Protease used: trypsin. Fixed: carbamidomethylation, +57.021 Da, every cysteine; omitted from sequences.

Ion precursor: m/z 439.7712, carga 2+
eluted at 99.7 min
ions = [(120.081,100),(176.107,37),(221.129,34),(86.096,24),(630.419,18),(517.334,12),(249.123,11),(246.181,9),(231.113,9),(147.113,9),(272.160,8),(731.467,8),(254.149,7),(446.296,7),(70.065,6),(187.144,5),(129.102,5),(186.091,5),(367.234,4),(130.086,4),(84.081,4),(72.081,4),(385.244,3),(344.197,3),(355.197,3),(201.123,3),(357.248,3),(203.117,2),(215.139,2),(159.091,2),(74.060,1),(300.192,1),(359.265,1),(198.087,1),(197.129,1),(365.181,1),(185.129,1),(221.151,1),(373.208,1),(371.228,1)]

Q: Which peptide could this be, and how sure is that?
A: {"FTLASLVK": 0.99}

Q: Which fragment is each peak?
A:
m/z 147.113: y1
m/z 246.181: y2
m/z 359.265: y3
m/z 446.296: y4
m/z 517.334: y5
m/z 630.419: y6
m/z 731.467: y7
m/z 249.123: b2
m/z 129.102: y1-H2O
m/z 130.086: y1-NH3
m/z 215.139: y4-NH3++
m/z 231.113: b2-H2O
m/z 344.197: b3-H2O
m/z 221.129: a2
m/z 185.129: int LA
m/z 201.123: int SL
m/z 254.149: int LAS-H2O
m/z 272.160: int LAS
m/z 300.192: int SLV
m/z 371.228: int ASLV
m/z 373.208: int TLAS
m/z 385.244: int LASL
m/z 72.081: V immonium
m/z 74.060: T immonium
m/z 84.081: K-NH3 immonium
m/z 86.096: L/I immonium
m/z 120.081: F immonium

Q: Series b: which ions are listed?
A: b2.